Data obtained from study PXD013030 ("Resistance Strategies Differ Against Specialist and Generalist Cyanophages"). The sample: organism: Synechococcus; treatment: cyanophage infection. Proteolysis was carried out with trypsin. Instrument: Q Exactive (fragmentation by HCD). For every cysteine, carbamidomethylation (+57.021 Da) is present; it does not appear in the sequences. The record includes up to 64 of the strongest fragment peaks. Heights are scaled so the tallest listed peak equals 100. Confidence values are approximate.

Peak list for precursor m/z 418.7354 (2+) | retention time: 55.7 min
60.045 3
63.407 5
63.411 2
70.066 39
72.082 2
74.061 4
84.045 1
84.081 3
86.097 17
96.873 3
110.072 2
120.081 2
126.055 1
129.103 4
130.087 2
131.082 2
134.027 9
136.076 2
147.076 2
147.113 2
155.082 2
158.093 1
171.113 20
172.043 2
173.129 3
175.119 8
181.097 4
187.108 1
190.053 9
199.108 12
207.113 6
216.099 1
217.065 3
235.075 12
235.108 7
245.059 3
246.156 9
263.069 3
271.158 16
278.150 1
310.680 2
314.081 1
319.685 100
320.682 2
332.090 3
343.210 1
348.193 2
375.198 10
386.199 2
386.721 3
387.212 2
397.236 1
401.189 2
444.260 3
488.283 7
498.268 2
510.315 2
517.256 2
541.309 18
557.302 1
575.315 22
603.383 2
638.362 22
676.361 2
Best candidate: PTPPTAPR (prob. 95%)
PTMs: none; Calculated monoisotopic mass: 835.4552 Da; Error: +1.2 ppm; Explained intensity: 59%; Bond coverage: 5 of 7; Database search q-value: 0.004; Observed mass: 835.456 Da
Peaks accounted for:
ion	m/z
imm. P	70.066
imm. T	74.061
y1-NH3	158.093
a2	171.113
y1	175.119
b2-H2O	181.097
b2	199.108
y5++	271.158
b3-H2O	278.150
y6-H2O++	310.680
y6++	319.685
y3	343.210
b4-H2O	375.198
y4	444.260
y5	541.309
y6	638.362